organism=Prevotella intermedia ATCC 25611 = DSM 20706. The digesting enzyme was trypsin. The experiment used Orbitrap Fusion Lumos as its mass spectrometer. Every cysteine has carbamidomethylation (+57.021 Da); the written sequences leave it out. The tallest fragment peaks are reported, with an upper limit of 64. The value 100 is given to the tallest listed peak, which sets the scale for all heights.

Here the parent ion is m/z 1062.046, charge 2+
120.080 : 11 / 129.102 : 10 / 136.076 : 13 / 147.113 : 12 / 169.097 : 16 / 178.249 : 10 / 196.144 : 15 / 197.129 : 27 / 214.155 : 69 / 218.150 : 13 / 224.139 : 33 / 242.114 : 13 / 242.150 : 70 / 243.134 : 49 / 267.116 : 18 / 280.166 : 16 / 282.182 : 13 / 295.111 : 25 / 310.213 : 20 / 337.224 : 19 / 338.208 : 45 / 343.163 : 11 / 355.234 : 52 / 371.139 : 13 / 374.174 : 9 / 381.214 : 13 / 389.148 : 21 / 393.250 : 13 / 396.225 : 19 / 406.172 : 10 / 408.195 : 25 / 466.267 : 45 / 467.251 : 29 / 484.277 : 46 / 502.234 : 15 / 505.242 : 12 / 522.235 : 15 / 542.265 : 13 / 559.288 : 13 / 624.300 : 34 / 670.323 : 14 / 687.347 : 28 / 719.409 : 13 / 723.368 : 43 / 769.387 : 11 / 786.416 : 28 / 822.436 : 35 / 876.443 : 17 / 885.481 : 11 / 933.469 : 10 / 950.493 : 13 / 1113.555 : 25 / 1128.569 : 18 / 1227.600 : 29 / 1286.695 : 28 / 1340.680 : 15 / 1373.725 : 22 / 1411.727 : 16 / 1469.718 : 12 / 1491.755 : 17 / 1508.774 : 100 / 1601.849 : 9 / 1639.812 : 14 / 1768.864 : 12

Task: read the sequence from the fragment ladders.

The precursor appears at m/z 1062.046 with charge 2+; its neutral mass is 2122.077 Da.

y ions: C-terminus first, starting mass water plus a proton (19.018):
y1 147.113: +128.095 = K
y2 218.150: +71.037 = A
y3 381.214: +163.064 = Y
y5 624.300: +243.086 = a gap that fits D + Q, or E + N, or G + W (order open)
y6 723.368: +99.068 = V
y7 822.436: +99.068 = V
y8 950.493: +128.057 = Q
y9 1113.555: +163.062 = Y
y10 1227.600: +114.045 = N
y11 1340.680: +113.080 = L/I
y12 1411.727: +71.047 = A
y13 1508.774: +97.047 = P
y14 1639.812: +131.038 = M
y15 1768.864: +129.052 = E
Step from the final y ion to the whole peptide (MH+): 354.22 = residues left unassigned

b ladder, starting at 1.007 for a proton, read from the N-terminus:
b2 242.150: +241.143 = a gap that fits L/I + Q (order open)
b3 355.234: +113.084 = L/I
b4 484.277: +129.043 = E

That gives [241.143]LEMPALNYQVV[243.086]YAK; these steps do not settle the rest. L is written for L/I.

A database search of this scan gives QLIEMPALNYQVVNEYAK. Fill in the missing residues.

241.143 Da is QL, whose residues add up to 241.143.
243.086 Da is NE, whose residues add up to 243.086.
Total: 2122.077 Da calculated, 2122.077 Da from the precursor.

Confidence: 99%
Fragment ions:
  129.102 y1-H2O
  136.076 immonium Y
  147.113 y1
  169.097 int. PA
  214.155 a2
  218.150 y2
  224.139 b2-H2O
  242.150 b2
  243.134 int. IE
  282.182 int. PAL
  337.224 b3-H2O
  338.208 b3-NH3
  343.163 int. VNE
  355.234 b3
  374.174 int. IEM
  381.214 y3
  396.225 int. PALN
  406.172 int. NYQ
  466.267 b4-H2O
  467.251 b4-NH3
  484.277 b4
  505.242 int. NYQV
  559.288 int. PALNY
  624.300 y5
  687.347 int. PALNYQ
  723.368 y6
  822.436 y7
  933.469 y8-NH3
  950.493 y8
  1113.555 y9
  1227.600 y10
  1340.680 y11
  1411.727 y12
  1491.755 y13-NH3
  1508.774 y13
  1639.812 y14
  1768.864 y15